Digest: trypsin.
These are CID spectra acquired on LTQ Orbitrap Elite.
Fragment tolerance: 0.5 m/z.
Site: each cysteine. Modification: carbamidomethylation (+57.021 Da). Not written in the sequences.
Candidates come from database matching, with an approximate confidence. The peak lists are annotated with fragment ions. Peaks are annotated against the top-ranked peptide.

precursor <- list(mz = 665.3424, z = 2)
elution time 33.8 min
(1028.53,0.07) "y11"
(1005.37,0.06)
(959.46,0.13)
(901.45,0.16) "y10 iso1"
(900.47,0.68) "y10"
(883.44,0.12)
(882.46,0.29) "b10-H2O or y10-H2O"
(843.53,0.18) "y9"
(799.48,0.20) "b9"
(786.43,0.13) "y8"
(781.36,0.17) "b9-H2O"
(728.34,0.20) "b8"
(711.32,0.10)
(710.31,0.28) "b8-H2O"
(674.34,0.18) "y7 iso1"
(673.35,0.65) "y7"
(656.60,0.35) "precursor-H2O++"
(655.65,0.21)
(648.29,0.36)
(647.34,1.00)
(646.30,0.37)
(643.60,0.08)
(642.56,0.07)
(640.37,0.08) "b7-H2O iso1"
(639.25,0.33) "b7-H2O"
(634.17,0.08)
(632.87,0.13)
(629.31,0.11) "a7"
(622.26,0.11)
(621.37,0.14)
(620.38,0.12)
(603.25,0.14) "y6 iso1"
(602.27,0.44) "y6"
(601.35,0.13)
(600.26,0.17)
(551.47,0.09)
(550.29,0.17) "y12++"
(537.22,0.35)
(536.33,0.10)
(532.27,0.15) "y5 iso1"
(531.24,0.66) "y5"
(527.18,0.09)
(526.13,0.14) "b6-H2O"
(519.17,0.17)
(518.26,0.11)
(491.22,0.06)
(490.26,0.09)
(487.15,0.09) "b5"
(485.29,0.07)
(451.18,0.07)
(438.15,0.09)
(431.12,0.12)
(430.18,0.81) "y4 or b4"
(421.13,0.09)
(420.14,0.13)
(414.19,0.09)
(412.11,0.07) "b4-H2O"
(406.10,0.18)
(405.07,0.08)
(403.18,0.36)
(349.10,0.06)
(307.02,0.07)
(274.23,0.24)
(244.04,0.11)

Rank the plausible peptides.
ETAQGGLAATPTGR [very strong]

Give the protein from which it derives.
L-serine dehydratase (HNR31_000800, A0A7W0BXX5), residues 267 to 280.

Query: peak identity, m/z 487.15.
m/z 487.15 = b5; the first 5 residues (ETAQG), charge 1+.

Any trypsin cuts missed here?
No missed cleavages.

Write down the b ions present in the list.
b5, b8 and b9.